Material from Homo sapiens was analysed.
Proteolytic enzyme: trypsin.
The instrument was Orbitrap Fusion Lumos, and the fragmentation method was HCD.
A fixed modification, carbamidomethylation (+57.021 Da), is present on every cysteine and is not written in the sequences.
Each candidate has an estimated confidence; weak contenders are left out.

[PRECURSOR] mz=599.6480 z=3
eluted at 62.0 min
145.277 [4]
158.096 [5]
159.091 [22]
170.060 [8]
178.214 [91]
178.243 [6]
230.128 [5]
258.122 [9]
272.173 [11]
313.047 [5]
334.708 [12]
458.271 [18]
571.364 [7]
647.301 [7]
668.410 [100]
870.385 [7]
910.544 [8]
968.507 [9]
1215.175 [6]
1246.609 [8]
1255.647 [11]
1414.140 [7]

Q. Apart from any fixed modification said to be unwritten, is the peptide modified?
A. Yes, namely a diglycine remnant of ubiquitin on K9.

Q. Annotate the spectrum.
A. 272.173 (y2+) | 458.271 (y4+) | 571.364 (y5+) | 668.410 (y6+) | 334.708 (y6++) | 910.544 (y7+) | 1255.647 (y10+) | 258.122 (b2+) | 230.128 (a2+) | 159.091 (imm W)

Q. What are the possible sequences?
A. WANGLSEEK[GG]PLSVPR, probability 99%

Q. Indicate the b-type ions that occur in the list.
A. b2.

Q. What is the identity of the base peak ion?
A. The peak at m/z 668.410 is assigned to y6+, which represents the last 6 residues (PLSVPR), charge 1+.